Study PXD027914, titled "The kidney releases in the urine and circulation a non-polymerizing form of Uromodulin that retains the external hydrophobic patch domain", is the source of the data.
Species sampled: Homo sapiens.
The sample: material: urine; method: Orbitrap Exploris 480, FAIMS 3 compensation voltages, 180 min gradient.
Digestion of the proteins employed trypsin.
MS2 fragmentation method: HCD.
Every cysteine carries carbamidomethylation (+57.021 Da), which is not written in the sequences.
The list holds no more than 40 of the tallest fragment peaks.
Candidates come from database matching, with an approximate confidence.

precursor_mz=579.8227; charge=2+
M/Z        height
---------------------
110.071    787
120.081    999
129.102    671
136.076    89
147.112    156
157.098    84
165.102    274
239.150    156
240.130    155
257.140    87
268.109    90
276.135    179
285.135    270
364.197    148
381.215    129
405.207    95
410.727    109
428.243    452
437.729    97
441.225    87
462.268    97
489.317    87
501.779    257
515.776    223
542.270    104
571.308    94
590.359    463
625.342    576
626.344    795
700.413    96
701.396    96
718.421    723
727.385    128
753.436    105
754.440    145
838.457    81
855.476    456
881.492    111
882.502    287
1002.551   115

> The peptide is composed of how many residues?
The peptide has 10 residues.

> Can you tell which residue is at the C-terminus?
Lysine [K].

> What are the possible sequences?
GVFHQTVSRK (confident)

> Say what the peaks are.
| m/z | ion |
|---|---|
| 110.07 | Imm-H |
| 120.08 | Imm-F |
| 129.10 | a2 |
| 147.11 | y1 |
| 157.10 | b2 |
| 257.14 | internal FH-CO |
| 276.14 | b5-H2O^2 |
| 285.14 | internal FH |
| 428.24 | y7^2 |
| 441.23 | b4 |
| 489.32 | y4 |
| 501.78 | y8^2 |
| 571.31 | parent-NH3^2 |
| 590.36 | y5 |
| 700.41 | y6-H2O |
| 701.40 | y6-NH3 |
| 718.42 | y6 |
| 838.46 | y7-NH3 |
| 855.48 | y7 |
| 1002.55 | y8 |

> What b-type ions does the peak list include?
b2 and b4.